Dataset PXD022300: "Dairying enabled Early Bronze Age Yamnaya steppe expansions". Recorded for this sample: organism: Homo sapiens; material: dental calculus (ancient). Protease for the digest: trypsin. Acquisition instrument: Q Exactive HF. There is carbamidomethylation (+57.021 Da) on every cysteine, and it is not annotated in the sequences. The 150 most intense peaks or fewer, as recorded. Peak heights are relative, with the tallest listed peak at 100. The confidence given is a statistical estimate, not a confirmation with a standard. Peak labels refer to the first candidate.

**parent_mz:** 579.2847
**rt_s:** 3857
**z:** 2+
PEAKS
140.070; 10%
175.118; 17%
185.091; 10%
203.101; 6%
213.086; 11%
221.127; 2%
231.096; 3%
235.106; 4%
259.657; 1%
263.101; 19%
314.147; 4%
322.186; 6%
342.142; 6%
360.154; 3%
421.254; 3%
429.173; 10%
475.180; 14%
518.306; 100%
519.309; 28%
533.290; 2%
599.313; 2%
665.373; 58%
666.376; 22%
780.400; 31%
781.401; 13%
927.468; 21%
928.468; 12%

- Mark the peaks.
  518.306 = y4, 665.373 = y5, 780.400 = y6, 519.309 = y4+i, 666.376 = y5+i, 927.468 = y7, 263.101 = FD internal, 175.118 = y1, 475.180 = b4-H2O, 781.401 = y6+i, 928.468 = y7+i, 213.086 = b2-H2O, 322.186 = y2, 203.101 = a2, 235.106 = FD-CO internal, 360.154 = b3-H2O, 421.254 = y3, 231.096 = b2, 259.657 = y4^2

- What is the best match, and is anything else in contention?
  ETFDFPVFR 99%

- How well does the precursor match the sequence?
  We calculate m/z 579.2849, so the error is -0.4 ppm.

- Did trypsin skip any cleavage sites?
  Missed cleavages: none.

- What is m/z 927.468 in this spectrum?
  The peak at m/z 927.468 comes from y7, that is, the last 7 residues (FDFPVFR), charge 1+.

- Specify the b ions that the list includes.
  b2.